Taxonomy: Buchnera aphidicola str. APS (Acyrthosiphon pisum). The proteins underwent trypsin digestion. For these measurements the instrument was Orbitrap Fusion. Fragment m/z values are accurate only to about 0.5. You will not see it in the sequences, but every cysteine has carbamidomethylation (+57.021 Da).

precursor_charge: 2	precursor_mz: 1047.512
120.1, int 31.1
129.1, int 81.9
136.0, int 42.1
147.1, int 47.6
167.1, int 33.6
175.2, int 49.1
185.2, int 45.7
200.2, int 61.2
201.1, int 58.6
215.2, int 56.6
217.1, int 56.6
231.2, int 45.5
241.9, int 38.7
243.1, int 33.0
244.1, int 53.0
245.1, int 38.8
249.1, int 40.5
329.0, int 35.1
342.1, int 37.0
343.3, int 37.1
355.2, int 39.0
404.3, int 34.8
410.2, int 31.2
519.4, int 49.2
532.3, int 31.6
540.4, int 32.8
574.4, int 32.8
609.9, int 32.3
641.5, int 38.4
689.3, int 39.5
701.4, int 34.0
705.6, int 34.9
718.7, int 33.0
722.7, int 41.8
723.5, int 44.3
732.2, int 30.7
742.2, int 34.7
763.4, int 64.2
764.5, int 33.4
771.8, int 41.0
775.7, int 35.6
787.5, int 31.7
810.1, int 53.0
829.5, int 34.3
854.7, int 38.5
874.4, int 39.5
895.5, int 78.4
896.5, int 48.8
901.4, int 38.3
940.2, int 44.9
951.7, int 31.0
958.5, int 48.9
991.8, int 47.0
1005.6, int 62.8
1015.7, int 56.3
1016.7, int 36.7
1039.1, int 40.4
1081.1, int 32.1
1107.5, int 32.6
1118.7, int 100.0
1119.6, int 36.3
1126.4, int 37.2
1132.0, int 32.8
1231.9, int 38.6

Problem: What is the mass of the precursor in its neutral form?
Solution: Applying (m/z − 1.00728) × 2 yields 2093.009 Da.

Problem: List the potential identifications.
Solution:
- MLTEETGTIIEIEDDGTVK (prob. 99%)

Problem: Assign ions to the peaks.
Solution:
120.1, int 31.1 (n/a)
129.1, int 81.9 (n/a)
136.0, int 42.1 (n/a)
147.1, int 47.6 (y1)
167.1, int 33.6 (n/a)
175.2, int 49.1 (n/a)
185.2, int 45.7 (n/a)
200.2, int 61.2 (n/a)
201.1, int 58.6 (n/a)
215.2, int 56.6 (n/a)
217.1, int 56.6 (a2)
231.2, int 45.5 (n/a)
241.9, int 38.7 (n/a)
243.1, int 33.0 (n/a)
244.1, int 53.0 (n/a)
245.1, int 38.8 (n/a)
249.1, int 40.5 (n/a)
329.0, int 35.1 (n/a)
342.1, int 37.0 (n/a)
343.3, int 37.1 (n/a)
355.2, int 39.0 (n/a)
404.3, int 34.8 (y4)
410.2, int 31.2 (n/a)
519.4, int 49.2 (y5)
532.3, int 31.6 (n/a)
540.4, int 32.8 (n/a)
574.4, int 32.8 (n/a)
609.9, int 32.3 (n/a)
641.5, int 38.4 (n/a)
689.3, int 39.5 (n/a)
701.4, int 34.0 (n/a)
705.6, int 34.9 (n/a)
718.7, int 33.0 (n/a)
722.7, int 41.8 (n/a)
723.5, int 44.3 (n/a)
732.2, int 30.7 (n/a)
742.2, int 34.7 (n/a)
763.4, int 64.2 (y7)
764.5, int 33.4 (y7 M+1)
771.8, int 41.0 (n/a)
775.7, int 35.6 (n/a)
787.5, int 31.7 (n/a)
810.1, int 53.0 (n/a)
829.5, int 34.3 (n/a)
854.7, int 38.5 (n/a)
874.4, int 39.5 (n/a)
895.5, int 78.4 (n/a)
896.5, int 48.8 (n/a)
901.4, int 38.3 (n/a)
940.2, int 44.9 (n/a)
951.7, int 31.0 (n/a)
958.5, int 48.9 (n/a)
991.8, int 47.0 (n/a)
1005.6, int 62.8 (y9)
1015.7, int 56.3 (n/a)
1016.7, int 36.7 (n/a)
1039.1, int 40.4 (n/a)
1081.1, int 32.1 (n/a)
1107.5, int 32.6 (n/a)
1118.7, int 100.0 (y10)
1119.6, int 36.3 (y10 M+1)
1126.4, int 37.2 (n/a)
1132.0, int 32.8 (n/a)
1231.9, int 38.6 (y11)